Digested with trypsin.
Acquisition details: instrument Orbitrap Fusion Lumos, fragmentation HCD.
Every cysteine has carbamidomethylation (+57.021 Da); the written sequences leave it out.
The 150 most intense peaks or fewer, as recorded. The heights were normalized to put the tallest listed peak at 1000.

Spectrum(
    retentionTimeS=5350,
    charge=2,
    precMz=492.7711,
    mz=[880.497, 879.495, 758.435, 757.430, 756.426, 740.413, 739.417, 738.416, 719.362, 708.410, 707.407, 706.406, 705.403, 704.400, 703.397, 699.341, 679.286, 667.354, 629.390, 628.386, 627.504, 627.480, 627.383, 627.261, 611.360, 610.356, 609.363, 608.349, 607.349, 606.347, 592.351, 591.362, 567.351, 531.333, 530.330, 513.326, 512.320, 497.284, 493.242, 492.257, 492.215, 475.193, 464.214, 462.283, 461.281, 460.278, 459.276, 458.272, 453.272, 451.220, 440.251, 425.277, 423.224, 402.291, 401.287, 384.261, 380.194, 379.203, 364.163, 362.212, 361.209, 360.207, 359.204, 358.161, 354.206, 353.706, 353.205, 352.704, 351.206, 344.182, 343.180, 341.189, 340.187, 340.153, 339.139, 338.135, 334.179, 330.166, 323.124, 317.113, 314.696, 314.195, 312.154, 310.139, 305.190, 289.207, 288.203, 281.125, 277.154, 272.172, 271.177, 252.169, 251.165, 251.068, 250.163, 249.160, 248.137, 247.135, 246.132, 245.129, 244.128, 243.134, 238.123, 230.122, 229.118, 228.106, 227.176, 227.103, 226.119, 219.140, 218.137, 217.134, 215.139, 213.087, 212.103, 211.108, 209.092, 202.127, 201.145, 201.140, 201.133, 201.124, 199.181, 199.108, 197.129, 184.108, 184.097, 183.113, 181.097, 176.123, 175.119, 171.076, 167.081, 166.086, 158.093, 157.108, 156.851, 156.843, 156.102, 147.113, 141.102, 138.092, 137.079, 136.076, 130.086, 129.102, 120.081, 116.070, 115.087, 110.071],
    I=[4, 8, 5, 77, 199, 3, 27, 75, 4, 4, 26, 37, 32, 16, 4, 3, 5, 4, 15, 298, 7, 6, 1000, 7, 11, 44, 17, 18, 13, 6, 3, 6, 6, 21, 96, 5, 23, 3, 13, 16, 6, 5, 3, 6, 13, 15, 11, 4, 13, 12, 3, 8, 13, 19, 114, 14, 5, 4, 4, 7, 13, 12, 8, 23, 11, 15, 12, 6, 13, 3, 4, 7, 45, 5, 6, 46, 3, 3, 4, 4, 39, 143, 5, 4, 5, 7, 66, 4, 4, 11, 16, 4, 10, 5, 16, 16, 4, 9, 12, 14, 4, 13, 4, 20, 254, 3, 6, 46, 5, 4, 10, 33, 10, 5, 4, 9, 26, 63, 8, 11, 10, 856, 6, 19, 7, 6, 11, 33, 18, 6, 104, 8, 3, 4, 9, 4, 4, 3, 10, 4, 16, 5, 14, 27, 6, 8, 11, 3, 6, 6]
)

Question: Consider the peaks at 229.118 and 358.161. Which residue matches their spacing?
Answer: A difference of 129.043 is observed; it matches glutamate (E), residue mass 129.043.

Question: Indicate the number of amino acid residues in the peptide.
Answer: It contains 8 residues.

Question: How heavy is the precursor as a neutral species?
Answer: Subtract 1.00728 from the m/z and multiply the result by 2: 983.528 Da.

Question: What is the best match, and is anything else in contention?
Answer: DLEPELLR
ID confidence: 99%

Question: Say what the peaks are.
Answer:
mz,ion
627.383,y5
201.124,a2
628.386,y5 isotope
229.118,b2
756.426,y6
314.195,y5++
401.287,y3
175.119,y1
530.330,y4
757.430,y6 isotope
738.416,y6-H2O
288.203,y2
227.103,internal-EP
340.187,internal-LEP
610.356,y5-NH3
314.696,y5++ isotope
739.417,y6-H2O isotope
209.092,internal-EP-H2O
358.161,b3
512.320,y4-H2O
531.333,y4 isotope
230.122,b2 isotope
402.291,y3 isotope
199.108,internal-EP-CO
271.177,y2-NH3
629.390,y5 2nd isotope
384.261,y3-NH3
243.134,internal-LE
453.272,internal-PELL
611.360,y5-NH3 isotope
215.139,internal-LE-CO
211.108,b2-H2O
158.093,y1-NH3
289.207,y2 isotope
341.189,internal-LEP isotope
176.123,y1 isotope
227.176,internal-LL
199.181,internal-LL-CO
340.153,b3-H2O
758.435,y6 2nd isotope
513.326,y4-H2O isotope
305.190,y5-H2O++
157.108,y1-H2O
330.166,a3
228.106,internal-EP isotope

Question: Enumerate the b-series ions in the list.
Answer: b2 and b3.

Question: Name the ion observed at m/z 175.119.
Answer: m/z 175.119 represents y1, namely the last residue (R), charge 1+.

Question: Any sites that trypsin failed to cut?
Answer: No site was missed.